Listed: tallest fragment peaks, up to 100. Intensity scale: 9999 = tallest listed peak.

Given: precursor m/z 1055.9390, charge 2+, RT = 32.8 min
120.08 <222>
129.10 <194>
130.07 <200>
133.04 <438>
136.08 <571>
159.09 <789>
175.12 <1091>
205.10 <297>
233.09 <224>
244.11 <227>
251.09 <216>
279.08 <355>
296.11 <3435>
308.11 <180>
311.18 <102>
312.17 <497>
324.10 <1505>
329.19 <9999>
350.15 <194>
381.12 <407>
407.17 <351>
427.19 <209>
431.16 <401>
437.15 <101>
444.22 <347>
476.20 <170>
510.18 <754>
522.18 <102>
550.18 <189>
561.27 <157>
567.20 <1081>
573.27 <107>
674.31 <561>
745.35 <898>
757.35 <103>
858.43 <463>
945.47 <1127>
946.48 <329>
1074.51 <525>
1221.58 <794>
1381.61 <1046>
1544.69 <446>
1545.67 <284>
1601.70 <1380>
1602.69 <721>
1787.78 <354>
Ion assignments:
mz,ion
175.12,y(1) +R
329.19,y(3) +PG
444.22,y(4) +D
573.27,y(5) +E
674.31,y(6) +T
745.35,y(7) +A
858.43,y(8) +L
945.47,y(9) +S
1074.51,y(10) +E
1221.58,y(11) +F
1381.61,y(12) +C[+57.0215]
1544.69,y(13) +Y
1601.70,y(14) +G
1787.78,y(15) +W
324.10,b(2) +C[+57.0215]Y
510.18,b(3) +W
567.20,b(4) +G
311.18,y(3)-H2O
312.17,y(3)-NH3
427.19,y(4)-NH3
133.04,a(1)
296.11,a(2)
244.11,WG internal
308.11,C[+57.0215]F internal
350.15,YW internal
381.12,GYC[+57.0215] internal
407.17,YWG internal
437.15,C[+57.0215]FE internal
120.08,imm(F)
136.08,imm(Y)
159.09,imm(W)
Top hit: C[+57.0215]YWGYC[+57.0215]FESLATEDPGR
Reliability: 99%
Formula: C93H127N23O30S2
Matched intensity: 88%
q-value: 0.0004
Precursor neutral mass: 2109.863 Da
Order not fixed by the main ion series: C1-Y2, P15-G16

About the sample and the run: The sample material stems from Arabidopsis thaliana. Experimental condition: strain: Col-0; extract: anti-FLAG immunoprecipitation of pupylated proteins. Proteins were digested with trypsin. These are HCD spectra acquired on Orbitrap Fusion Lumos.